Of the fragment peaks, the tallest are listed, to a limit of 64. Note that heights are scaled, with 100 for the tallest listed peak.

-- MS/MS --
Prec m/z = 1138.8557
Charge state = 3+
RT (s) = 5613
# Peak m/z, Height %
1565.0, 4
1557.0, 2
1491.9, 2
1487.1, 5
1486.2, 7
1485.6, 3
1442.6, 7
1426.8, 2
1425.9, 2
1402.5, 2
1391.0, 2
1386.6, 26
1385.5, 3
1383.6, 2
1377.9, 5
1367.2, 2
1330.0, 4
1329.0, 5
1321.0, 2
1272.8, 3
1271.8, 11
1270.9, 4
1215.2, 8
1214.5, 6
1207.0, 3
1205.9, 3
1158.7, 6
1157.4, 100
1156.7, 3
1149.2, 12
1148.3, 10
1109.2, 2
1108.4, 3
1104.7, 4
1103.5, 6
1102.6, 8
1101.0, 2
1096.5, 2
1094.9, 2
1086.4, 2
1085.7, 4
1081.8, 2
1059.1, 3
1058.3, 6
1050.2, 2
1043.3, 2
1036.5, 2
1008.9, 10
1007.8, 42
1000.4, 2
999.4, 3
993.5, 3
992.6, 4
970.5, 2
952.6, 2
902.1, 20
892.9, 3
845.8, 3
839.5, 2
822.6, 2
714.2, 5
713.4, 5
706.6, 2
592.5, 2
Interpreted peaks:
* 992.6 = y8
* 713.4 = y11²⁺
* 1007.8 = y16²⁺
* 1058.3 = y17²⁺
* 1157.4 = y19²⁺
* 1214.5 = y20²⁺
* 1102.6 = b11
* 1148.3 = y19-H2O²⁺
* 1383.6 = b14-H2O
* 1103.5 = b11 13C
Proposed sequence: NGDGTSLNDLDPTTPDNFDRNYFTNLEVNR
Reliability: probable, 90%
Calculated mass: 3413.5396 Da; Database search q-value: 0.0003; Source protein: Peroxidase (CFC21_099336, A0A9R1LYU4); Neutral mass: 3413.545 Da

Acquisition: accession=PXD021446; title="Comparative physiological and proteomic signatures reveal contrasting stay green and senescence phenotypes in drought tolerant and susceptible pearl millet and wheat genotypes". Organisms in this study: Triticum aestivum and [Pennisetum] glaucum subsp. monodii. The sample: extract: total protein, SDS-PAGE pre-fractionated, in-gel tryptic digest. Proteins were proteolysed with trypsin. MS/MS on LTQ Orbitrap Elite, fragmentation by CID. Expect fragment mass errors of up to 0.5 m/z.